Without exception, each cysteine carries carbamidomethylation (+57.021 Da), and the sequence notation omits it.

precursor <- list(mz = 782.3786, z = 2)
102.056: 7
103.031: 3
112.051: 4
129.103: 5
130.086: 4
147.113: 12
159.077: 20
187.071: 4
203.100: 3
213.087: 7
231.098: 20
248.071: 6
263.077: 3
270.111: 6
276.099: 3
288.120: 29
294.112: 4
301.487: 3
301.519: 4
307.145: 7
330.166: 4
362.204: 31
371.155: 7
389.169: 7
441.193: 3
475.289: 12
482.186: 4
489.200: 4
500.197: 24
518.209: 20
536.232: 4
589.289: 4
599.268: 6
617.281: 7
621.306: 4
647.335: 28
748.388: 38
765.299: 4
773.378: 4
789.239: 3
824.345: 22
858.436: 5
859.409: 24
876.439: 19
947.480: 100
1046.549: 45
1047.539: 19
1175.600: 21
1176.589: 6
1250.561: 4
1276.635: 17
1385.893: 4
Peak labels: 102.06 E immonium, 129.10 y1-H2O+, 130.09 y1-NH3+, 147.11 y1+, 159.08 b2+, 187.07 internal GE, 213.09 internal ET-H2O, 231.10 internal ET, 270.11 b3-H2O+, 288.12 b3+, 330.17 internal TEV, 362.20 y3+, 371.16 b4-H2O+, 389.17 b4+, 475.29 y4+, 500.20 b5-H2O+, 518.21 b5+, 599.27 b6-H2O+, 617.28 b6+, 647.34 y6+, 748.39 y7+, 773.38 p-H2O++, 858.44 y8-H2O+, 859.41 y8-NH3+, 876.44 y8+, 947.48 y9+, 1046.55 y10+, 1175.60 y11+, 1276.64 y12+
Assignment: TGETEVAQTGDISQK [very strong]
Mods: none | Elemental formula: C63H106N18O28 | Calculated mass: 1562.7424 Da | Mass error: +0.2 ppm | Bonds covered: 11 of 14 | Precursor neutral mass: 1562.743 Da | Residues whose order the peaks leave open: T1-G2, G10-D11, S13-Q14

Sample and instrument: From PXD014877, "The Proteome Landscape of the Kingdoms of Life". Recorded for this sample: organism: Gallus gallus; fraction: high-pH fraction 7. The digest was prepared with trypsin. The instrument in this experiment was Q Exactive; ions were fragmented by HCD.